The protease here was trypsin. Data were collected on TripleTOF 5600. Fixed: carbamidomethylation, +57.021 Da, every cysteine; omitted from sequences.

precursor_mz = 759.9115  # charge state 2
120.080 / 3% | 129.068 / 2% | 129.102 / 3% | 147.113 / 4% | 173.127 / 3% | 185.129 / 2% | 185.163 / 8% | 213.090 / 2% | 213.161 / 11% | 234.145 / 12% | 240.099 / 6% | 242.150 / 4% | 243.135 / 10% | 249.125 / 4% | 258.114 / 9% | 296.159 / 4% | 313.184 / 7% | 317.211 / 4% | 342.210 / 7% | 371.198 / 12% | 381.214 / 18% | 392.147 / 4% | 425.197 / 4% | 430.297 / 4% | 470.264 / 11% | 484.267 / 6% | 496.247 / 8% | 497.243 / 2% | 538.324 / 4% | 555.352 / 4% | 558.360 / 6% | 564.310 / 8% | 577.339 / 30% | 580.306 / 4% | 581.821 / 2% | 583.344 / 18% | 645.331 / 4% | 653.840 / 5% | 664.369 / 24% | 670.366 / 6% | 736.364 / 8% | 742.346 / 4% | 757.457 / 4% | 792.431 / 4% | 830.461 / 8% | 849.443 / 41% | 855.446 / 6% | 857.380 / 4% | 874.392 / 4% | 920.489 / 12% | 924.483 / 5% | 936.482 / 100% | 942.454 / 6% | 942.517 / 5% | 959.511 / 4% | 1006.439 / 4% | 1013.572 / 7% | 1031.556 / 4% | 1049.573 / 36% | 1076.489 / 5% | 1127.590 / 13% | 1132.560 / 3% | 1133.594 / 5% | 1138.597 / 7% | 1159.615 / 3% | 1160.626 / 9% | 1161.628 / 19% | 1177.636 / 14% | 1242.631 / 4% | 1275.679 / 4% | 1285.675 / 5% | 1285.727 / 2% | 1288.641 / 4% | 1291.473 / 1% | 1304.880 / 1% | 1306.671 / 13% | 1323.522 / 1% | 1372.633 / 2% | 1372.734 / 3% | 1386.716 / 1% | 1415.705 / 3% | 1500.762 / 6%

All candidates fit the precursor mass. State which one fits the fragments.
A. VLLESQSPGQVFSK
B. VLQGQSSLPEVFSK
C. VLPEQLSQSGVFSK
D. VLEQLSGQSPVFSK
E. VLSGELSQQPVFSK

D, peptide VLEQLSGQSPVFSK. Matches among the b and y ions: 11 for A, 9 for B, 9 for C, 20 for D and 11 for E.

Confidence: 99%
Ions assigned: 936.482 y9, 849.443 y8, 1049.573 y10, 577.339 y5, 664.369 y6, 381.214 y3, 583.344 b5, 1177.636 y11, 1306.671 y12, 234.145 y2, 470.264 b4, 213.161 b2, 243.135 internal LE, 185.163 a2, 1138.597 b11, 855.446 b8, 670.366 b6, 653.840 y12^2, 924.483 b9-H2O, 1285.675 b12, 792.431 y7, 555.352 a5, 1031.556 y10-H2O, 1288.641 y12-H2O, 147.113 y1, 242.150 internal QL, 580.306 y11-H2O^2, 645.331 y12-NH3^2, 1372.734 b13, 120.080 imm. F, 129.102 y1-H2O, 1159.615 y11-H2O